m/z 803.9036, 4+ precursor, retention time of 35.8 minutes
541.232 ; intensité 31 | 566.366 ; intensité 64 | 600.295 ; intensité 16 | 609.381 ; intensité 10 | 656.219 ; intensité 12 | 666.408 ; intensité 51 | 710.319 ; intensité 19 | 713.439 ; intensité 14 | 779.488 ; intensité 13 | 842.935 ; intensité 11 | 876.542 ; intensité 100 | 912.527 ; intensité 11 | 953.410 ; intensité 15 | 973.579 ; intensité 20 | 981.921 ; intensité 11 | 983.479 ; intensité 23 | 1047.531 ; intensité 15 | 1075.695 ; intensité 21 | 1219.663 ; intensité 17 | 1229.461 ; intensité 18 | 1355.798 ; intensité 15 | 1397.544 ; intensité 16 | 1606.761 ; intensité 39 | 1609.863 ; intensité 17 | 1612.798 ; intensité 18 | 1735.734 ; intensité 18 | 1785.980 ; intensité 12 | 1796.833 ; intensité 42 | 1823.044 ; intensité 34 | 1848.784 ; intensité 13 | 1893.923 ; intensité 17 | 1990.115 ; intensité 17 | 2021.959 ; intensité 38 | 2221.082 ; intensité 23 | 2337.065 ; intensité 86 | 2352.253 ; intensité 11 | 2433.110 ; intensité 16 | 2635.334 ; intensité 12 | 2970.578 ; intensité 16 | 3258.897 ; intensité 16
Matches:
  FILREDPAYLHYYDPAGAEDPLGAIHLR [good, 90%]
Formula: C149H218N38O42
Theoretical neutral mass: 3211.6091 Da
Error: -7.4 ppm
Matched intensity: 37%
Bonds covered: 7 of 27
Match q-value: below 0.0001
Protein's organism: Homo sapiens
Order not fixed by the main ion series: F1-D14, A16-G17, A18-D20, A24-R28
Fragment annotation:
- y5+, 609.38
- y6+, 666.41
- y7+, 779.49
- y8+, 876.54
- b14+, 1796.83
- b15+, 1893.92
- b17+, 2021.96
- b20+, 2337.07

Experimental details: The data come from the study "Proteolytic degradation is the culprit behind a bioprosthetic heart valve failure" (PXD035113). Organism: Homo sapiens. The study asks which factors drive structural valve deterioration of bioprosthetic heart valves fixed with ethylene glycol diglycidyl ether (EGDE) instead of glutaraldehyde. Proteomes of EGDE-treated bioprosthetic valves explanted because of structural valve deterioration were compared with native aortic valves excised for calcific aortic valve disease. Digested with trypsin. Instrument used: maXis.